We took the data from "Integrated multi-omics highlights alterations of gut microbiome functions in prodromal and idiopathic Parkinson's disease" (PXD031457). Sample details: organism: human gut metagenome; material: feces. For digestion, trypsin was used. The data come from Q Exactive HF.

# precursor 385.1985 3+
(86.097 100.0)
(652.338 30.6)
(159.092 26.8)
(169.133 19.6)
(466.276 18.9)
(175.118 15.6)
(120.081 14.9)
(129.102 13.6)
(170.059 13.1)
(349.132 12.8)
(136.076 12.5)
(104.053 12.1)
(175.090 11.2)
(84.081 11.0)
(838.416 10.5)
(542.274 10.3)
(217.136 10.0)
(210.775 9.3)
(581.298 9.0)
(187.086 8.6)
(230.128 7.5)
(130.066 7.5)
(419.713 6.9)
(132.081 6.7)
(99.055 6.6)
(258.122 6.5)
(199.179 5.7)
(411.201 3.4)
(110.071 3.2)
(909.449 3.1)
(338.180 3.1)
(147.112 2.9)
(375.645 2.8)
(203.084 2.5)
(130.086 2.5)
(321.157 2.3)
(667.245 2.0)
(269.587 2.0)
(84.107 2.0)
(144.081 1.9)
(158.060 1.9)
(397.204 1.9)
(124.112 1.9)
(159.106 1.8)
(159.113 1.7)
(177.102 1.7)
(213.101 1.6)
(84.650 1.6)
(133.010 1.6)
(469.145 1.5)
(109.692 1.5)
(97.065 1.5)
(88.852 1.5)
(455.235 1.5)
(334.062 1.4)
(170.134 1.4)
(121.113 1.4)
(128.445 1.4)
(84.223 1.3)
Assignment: IMAWADKYR (99%)
Chemical formula: C53H80N14O13S | Calculated monoisotopic mass: 1152.5750 Da | Precursor error: -1.2 ppm | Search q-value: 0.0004 | Residues the ladder does not order: I1-M2
Assigned peaks: 86.097 imm L/I | 652.338 y5+ | 159.092 imm W | 466.276 y3+ | 175.118 y1+ | 136.076 imm Y | 104.053 imm M | 175.090 int. MA-CO | 84.081 imm K-NH3 | 838.416 y6+ | 217.136 a2+ | 581.298 y4+ | 230.128 int. AW-CO | 419.713 y6++ | 258.122 int. AW | 411.201 y6-NH3++ | 909.449 y7+ | 338.180 y2+ | 203.084 int. MA | 321.157 y2-NH3+ | 455.235 y7++